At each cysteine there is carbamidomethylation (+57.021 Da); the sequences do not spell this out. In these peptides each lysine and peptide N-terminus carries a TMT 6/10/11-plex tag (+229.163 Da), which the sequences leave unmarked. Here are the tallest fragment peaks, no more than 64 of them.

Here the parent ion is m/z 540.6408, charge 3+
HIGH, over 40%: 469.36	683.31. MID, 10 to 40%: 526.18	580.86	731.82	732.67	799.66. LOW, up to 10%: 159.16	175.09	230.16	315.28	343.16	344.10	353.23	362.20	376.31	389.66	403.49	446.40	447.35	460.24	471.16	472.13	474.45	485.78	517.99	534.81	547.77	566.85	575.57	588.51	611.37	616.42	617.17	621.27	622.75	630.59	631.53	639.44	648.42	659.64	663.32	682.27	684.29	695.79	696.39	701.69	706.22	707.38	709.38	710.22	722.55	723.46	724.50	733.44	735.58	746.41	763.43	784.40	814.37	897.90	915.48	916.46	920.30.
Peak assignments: no assignments
Peptide call: not identified
Observed mass: 1618.901 Da

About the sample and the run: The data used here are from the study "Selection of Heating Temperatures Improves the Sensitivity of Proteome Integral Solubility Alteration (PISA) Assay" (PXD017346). Sample species: Homo sapiens. The sample: material: cell line lysate. Enzymatic digestion was performed using trypsin. Instrument: Orbitrap Fusion (fragmentation by CID). Fragments were measured at unit resolution, so match them within 0.5 m/z.